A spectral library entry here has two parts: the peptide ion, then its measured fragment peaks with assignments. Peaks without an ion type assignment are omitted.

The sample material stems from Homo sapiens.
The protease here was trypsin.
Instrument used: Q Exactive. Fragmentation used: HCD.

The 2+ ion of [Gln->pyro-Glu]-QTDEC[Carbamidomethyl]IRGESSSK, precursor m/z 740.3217
102.055 , 98 <imm. E>
129.102 , 991 <y1-H2O>
130.086 , 534 <y1-NH3>
133.043 , 91 <imm. C(cam)>
147.112 , 812 <y1>
216.134 , 135 <y2-H2O>
234.145 , 869 <y2>
245.076 , 132 <int DE>
321.176 , 353 <y3>
328.113 , 110 <b3>
408.208 , 511 <y4>
457.155 , 280 <b4>
512.248 , 403 <y9 2+>
567.763 , 126 <y10-H2O 2+>
576.767 , 999 <y10 2+>
594.272 , 292 <y6>
617.191 , 90 <b5>
731.314 , 808 <precursor-H2O 2+>
733.347 , 90 <y7-NH3>
750.371 , 490 <y7>
863.452 , 110 <y8>
886.369 , 313 <b7>
1005.475 , 81 <y9-H2O>
1023.486 , 149 <y9>
1044.440 , 132 <a9>
1072.431 , 947 <b9>
1159.464 , 554 <b10>
1218.502 , 330 <a11>
1228.488 , 264 <b11-H2O>
1246.496 , 729 <b11>
1305.530 , 342 <a12>
1315.522 , 103 <b12-H2O>
1333.527 , 918 <b12>
Assignment confidence: secure

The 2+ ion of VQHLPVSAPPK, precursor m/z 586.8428
101.071 , 45 <imm. Q>
110.071 , 385 <imm. H>
129.102 , 175 <y1-H2O>
130.086 , 41 <y1-NH3>
147.113 , 87 <y1>
195.113 , 16 <int PP>
211.107 , 76 <b2-NH3>
223.155 , 190 <int HL-CO>
226.155 , 59 <y2-H2O>
228.134 , 122 <b2>
244.165 , 248 <y2>
251.150 , 299 <int HL>
258.144 , 18 <int VSA>
266.125 , 17 <int QH>
284.160 , 15 <int PVS>
323.208 , 47 <y3-H2O>
341.218 , 770 <y3>
347.183 , 52 <b3-H2O>
348.166 , 21 <b3-NH3>
355.198 , 50 <int PVSA>
365.193 , 500 <b3>
379.209 , 41 <int QHL>
412.257 , 52 <y4>
450.280 , 68 <a4>
452.252 , 36 <int PVSAP>
461.250 , 16 <b4-NH3>
473.279 , 229 <y9 2+>
478.276 , 183 <b4>
499.288 , 45 <y5>
528.300 , 74 <y10-H2O 2+>
578.326 , 19 <precursor-NH3 2+>
695.406 , 999 <y7>
808.490 , 213 <y8>
814.458 , 50 <b8-H2O>
832.464 , 109 <b8>
945.549 , 297 <y9>
Assignment confidence: secure